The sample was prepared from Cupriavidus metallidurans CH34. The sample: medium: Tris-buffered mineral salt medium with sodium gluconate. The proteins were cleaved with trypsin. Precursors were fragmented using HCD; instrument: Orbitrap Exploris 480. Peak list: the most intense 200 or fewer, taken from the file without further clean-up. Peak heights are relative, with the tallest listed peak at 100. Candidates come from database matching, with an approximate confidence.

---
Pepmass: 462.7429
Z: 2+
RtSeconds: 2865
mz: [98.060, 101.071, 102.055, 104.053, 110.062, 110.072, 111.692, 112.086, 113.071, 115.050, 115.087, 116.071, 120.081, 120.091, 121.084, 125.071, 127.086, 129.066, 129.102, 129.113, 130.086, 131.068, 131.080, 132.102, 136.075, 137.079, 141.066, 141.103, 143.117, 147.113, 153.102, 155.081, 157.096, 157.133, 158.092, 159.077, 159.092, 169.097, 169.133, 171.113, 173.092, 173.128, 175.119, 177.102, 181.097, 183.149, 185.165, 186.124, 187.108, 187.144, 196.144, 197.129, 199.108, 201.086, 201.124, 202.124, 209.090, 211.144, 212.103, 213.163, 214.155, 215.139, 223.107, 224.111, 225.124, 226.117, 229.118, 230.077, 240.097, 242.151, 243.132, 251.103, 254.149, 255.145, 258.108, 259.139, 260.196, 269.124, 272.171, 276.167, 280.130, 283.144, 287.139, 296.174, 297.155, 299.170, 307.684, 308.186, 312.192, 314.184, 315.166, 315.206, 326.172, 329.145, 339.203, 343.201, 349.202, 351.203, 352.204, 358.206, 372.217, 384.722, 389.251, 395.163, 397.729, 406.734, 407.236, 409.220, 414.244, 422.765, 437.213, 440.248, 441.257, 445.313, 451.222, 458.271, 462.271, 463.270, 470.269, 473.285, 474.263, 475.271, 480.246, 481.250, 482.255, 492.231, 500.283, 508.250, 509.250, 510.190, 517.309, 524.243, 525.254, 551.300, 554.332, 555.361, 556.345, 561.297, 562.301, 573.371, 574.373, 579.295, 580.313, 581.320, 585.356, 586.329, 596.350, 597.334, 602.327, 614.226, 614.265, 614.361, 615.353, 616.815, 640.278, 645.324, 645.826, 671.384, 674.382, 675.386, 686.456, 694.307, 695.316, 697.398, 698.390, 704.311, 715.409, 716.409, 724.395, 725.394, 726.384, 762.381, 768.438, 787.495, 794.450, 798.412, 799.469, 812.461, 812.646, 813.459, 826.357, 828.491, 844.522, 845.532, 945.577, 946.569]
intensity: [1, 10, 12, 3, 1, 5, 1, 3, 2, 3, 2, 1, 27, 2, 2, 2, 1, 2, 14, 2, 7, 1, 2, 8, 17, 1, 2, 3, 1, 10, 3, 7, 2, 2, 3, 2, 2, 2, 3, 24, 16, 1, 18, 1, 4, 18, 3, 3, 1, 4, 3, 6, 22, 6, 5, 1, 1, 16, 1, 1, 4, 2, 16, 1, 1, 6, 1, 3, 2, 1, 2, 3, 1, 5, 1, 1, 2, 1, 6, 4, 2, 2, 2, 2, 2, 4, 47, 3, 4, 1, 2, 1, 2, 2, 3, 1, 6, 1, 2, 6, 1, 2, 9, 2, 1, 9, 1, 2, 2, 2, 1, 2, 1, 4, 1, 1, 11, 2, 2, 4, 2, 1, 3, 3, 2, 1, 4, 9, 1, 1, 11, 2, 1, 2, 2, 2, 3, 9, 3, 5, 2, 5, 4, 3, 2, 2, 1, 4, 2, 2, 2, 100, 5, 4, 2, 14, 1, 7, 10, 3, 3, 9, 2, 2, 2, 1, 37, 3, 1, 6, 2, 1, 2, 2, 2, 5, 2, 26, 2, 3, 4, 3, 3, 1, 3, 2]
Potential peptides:
- SYLSGIER, good, 90%
Modifications: none
Formula: C40H65N11O14
Calculated mass: 923.4712 Da
Mass error: +0.0 ppm
Share of listed intensity explained: 13%
Source protein: HTH cro/C1-type domain-containing protein (Rmet_0965, Q1LPS5)
Residues the ladder does not order: S1-Y2, I6-E7
Peak labels:
m/z 175.119: y1
m/z 136.075: Imm-Y
m/z 223.107: a2
m/z 102.055: Imm-E
m/z 674.382: y6
m/z 561.297: y5
m/z 508.250: b5
m/z 251.103: b2
m/z 675.386: y6 isotope
m/z 158.092: y1-NH3
m/z 480.246: a5
m/z 562.301: y5 isotope
m/z 112.086: Imm-R-NH3
m/z 287.139: y2-NH3
m/z 474.263: y4
m/z 129.113: Imm-R
m/z 224.111: a2 isotope
m/z 451.222: b4
m/z 509.250: b5 isotope
m/z 137.079: Imm-Y isotope
m/z 475.271: y4 isotope
Another precursor seems to contribute: LPTPQITR, 2+, precursor 463.28. Ions: b2 211.144, y2 276.167, b3 312.192, y3 389.251, y4 517.309, y5 614.361, y6 715.409, y7 812.461